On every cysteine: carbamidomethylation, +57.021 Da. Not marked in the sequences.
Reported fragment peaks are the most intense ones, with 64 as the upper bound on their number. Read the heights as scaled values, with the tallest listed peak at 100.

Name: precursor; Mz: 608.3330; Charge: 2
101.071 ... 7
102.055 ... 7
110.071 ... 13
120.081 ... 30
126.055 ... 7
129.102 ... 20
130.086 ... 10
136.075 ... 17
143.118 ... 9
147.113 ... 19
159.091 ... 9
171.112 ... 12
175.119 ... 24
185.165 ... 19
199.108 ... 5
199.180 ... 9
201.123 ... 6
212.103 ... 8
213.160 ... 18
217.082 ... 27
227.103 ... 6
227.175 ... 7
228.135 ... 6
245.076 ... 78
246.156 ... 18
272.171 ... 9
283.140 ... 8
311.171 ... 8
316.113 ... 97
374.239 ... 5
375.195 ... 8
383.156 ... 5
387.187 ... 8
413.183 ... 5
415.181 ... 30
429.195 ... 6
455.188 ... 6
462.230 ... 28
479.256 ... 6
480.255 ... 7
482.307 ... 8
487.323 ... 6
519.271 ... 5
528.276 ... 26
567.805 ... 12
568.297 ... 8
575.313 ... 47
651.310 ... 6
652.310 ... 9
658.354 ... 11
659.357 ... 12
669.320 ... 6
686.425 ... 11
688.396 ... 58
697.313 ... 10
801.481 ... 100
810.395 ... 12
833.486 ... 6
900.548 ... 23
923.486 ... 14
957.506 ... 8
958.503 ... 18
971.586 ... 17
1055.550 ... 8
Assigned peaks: y7 (801.481), b3 (316.113), b2 (245.076), y6 (688.396), y5 (575.313), b4 (415.181), y4 (462.230), a2 (217.082), y1 (175.119), y8 (900.548), VL-CO internal (185.165), VL internal (213.160), y2 (246.156), y9 (971.586), AV internal (171.112), AV-CO internal (143.118), LI-CO internal (199.180), y3 (375.195), a4 (387.187), LI internal (227.175), imm. E (102.055), LS internal (201.123)
First choice: DEAVLILSEAR
Probability: 99%
Not ruled out: none in contention
Modifications: none
Mass error: +0.6 ppm
Share of listed intensity explained: 61%
Bond coverage: 9 of 10
Observed mass: 1214.651 Da
Order not fixed by the main ion series: D1-E2
Probable second peptide in the scan: DGPNALTPPPTTPEWVK, charge 3, m/z 607.31; its peaks: y1 (147.113), b5 (455.188), y5 (658.354), b7 (669.320), y8 (957.506)

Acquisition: The study's record names Mus musculus and Rattus norvegicus. Conditions of this sample: material: brain membrane fraction; treatment: none (input membranes); method: Q Exactive HF-X, HCD top25. Digestion enzyme: trypsin. Fragmented using HCD.